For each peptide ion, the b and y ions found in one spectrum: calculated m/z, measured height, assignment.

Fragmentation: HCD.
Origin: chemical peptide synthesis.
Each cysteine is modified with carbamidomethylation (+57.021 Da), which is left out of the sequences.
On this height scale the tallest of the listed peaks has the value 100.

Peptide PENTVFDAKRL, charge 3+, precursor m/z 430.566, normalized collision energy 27
132.102, 24% (y1)
208.653, 3% (y3 2+)
227.103, 18% (b2)
244.171, 100% (y4 2+)
288.203, 12% (y2)
301.685, 9% (y5 2+)
341.146, 15% (b3)
375.219, 41% (y6 2+)
416.298, 14% (y3)
424.753, 18% (y7 2+)
442.193, 29% (b4)
475.277, 21% (y8 2+)
487.335, 36% (y4)
532.298, 29% (y9 2+)
541.262, 12% (b5)
596.820, 24% (y10 2+)
602.362, 53% (y5)
749.430, 65% (y6)
803.357, 7% (b7)
848.499, 9% (y7)
949.547, 4% (y8)

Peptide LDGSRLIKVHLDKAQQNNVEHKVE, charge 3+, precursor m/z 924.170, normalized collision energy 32
148.060, 16% (y1)
375.224, 87% (y3)
512.283, 59% (y4)
529.273, 19% (b5)
560.335, 100% (b10 2+)
616.877, 59% (b11 2+)
641.325, 16% (y5)
674.391, 84% (b12 2+)
712.368, 9% (y12 2+)
738.438, 87% (b13 2+)
755.441, 25% (b7)
773.957, 56% (b14 2+)
837.986, 41% (b15 2+)
883.536, 47% (b8)
902.015, 28% (b16 2+)
959.037, 16% (b17 2+)
968.480, 19% (y8)
982.604, 47% (b9)
1016.058, 44% (b18 2+)
1065.593, 22% (b19 2+)
1096.538, 16% (y9)
1119.663, 38% (b10)
1121.619, 28% (y19 2+)
1130.114, 50% (b20 2+)
1198.643, 38% (b21 2+)
1232.747, 16% (b11)
1295.634, 25% (y11)
1347.774, 22% (b12)
1538.756, 12% (y13)

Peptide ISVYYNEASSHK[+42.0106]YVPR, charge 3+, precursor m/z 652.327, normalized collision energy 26
175.119, 2% (y1)
201.123, 17% (b2)
272.172, 8% (y2)
300.192, 5% (b3)
371.240, 2% (y3)
508.270, 3% (y8 2+)
534.303, 2% (y4)
543.788, 6% (y9 2+)
608.309, 6% (y10 2+)
665.331, 25% (y11 2+)
704.409, 3% (y5)
746.863, 70% (y12 2+)
828.394, 100% (y13 2+)
841.468, 2% (y6)
877.928, 64% (y14 2+)
921.444, 69% (y15 2+)
1015.532, 7% (y8)
1086.569, 5% (y9)

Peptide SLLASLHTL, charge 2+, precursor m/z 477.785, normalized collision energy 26
201.123, 76% (b2)
233.150, 2% (y2)
314.207, 22% (b3)
370.208, 17% (y3)
377.727, 13% (y7 2+)
385.245, 4% (b4)
434.269, 1% (y8 2+)
483.293, 6% (y4)
570.325, 38% (y5)
641.362, 79% (y6)
754.446, 100% (y7)

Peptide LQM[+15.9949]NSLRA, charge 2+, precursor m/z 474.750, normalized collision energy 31
242.150, 30% (b2)
246.156, 14% (y2)
354.179, 2% (y6 2+)
359.240, 9% (y3)
389.185, 3% (b3)
418.208, 12% (y7 2+)
446.272, 17% (y4)
560.315, 61% (y5)
707.350, 100% (y6)
835.409, 16% (y7)

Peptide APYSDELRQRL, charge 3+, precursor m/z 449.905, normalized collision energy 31
132.102, 1% (y1)
169.097, 4% (b2)
286.685, 3% (y4 2+)
343.227, 13% (y5 2+)
407.748, 13% (y6 2+)
416.262, 2% (y3)
465.262, 3% (y7 2+)
508.778, 41% (y8 2+)
590.309, 100% (y9 2+)
638.836, 24% (y10 2+)

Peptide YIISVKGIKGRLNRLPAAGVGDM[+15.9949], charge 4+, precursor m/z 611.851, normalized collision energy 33
166.053, 100% (y1)
277.155, 74% (b2)
281.080, 28% (y2)
338.102, 13% (y3)
390.239, 7% (b3)
437.170, 3% (y4)
477.271, 5% (b4)
533.667, 2% (b14 3+)
576.339, 2% (b5)
608.382, 2% (b11 2+)
623.688, 6% (y18 3+)
651.070, 5% (b18 3+)
656.711, 5% (y19 3+)
670.077, 21% (b19 3+)
685.721, 21% (y20 3+)
703.100, 32% (b20 3+)
721.880, 2% (y14 2+)
722.107, 39% (b21 3+)
723.416, 72% (y21 3+)
760.450, 97% (b22 3+)
761.111, 64% (y22 3+)
761.456, 19% (b7)
785.928, 4% (y15 2+)
870.981, 15% (y17 2+)
935.028, 8% (y18 2+)
984.562, 3% (y19 2+)
1004.613, 12% (b19 2+)
1028.078, 3% (y20 2+)

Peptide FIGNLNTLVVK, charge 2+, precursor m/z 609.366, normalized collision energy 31
147.113, 22% (y1)
246.181, 11% (y2)
261.160, 24% (b2)
318.181, 7% (b3)
345.250, 7% (y3)
432.224, 4% (b4)
458.334, 3% (y4)
535.832, 4% (y10 2+)
559.381, 4% (y5)
659.351, 2% (b6)
673.424, 17% (y6)
786.508, 8% (y7)
900.551, 7% (y8)
957.573, 100% (y9)
1070.657, 5% (y10)

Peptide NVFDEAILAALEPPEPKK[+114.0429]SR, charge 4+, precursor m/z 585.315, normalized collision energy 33
175.119, 1% (y1)
214.119, 5% (b2)
262.151, 1% (y2)
351.533, 1% (y8 3+)
361.187, 2% (b3)
365.222, 2% (y5 2+)
478.270, 8% (y7 2+)
504.289, 1% (y3)
526.796, 100% (y8 2+)
591.317, 7% (y9 2+)
605.257, 3% (b5)
647.859, 8% (y10 2+)
676.294, 12% (b6)
683.378, 22% (y11 2+)
718.896, 18% (y12 2+)
729.437, 9% (y5)
775.438, 7% (y13 2+)
789.378, 10% (b7)
858.479, 2% (y6)
867.499, 1% (y15 2+)
902.462, 2% (b8)
955.532, 8% (y7)
973.499, 1% (b9)
1052.585, 19% (y8)
1181.627, 1% (y9)

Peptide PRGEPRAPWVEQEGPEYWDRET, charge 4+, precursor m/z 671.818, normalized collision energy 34
120.066, 23% (y1)
254.161, 13% (b2)
347.193, 3% (b6 2+)
349.854, 5% (b9 3+)
382.712, 5% (b7 2+)
405.209, 42% (y3)
431.238, 4% (b8 2+)
440.225, 45% (b4)
520.236, 52% (y4)
524.278, 42% (b9 2+)
548.241, 10% (y8 2+)
573.812, 59% (b10 2+)
638.333, 98% (b11 2+)
702.363, 53% (b12 2+)
706.315, 100% (y5)
722.345, 4% (b18 3+)
766.884, 34% (b13 2+)
795.395, 69% (b14 2+)
869.379, 67% (y6)
908.442, 27% (b16 2+)
998.421, 27% (y7)
1095.474, 18% (y8)
1152.496, 19% (y9)

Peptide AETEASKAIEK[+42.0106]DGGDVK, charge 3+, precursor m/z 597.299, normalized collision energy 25
147.113, 4% (y1)
201.087, 24% (b2)
246.181, 11% (y2)
302.135, 6% (b3)
380.695, 3% (y7 2+)
431.177, 1% (b4)
445.217, 2% (y8 2+)
475.251, 4% (y5)
501.759, 1% (y9 2+)
590.278, 7% (y6)
601.325, 4% (y11 2+)
644.841, 14% (y12 2+)
680.359, 38% (y13 2+)
744.881, 25% (y14 2+)
760.384, 6% (y7)
788.378, 4% (b8)
795.404, 100% (y15 2+)
859.926, 3% (y16 2+)
889.426, 6% (y8)
901.463, 2% (b9)
1002.510, 1% (y9)
1030.505, 1% (b10)
1073.547, 2% (y10)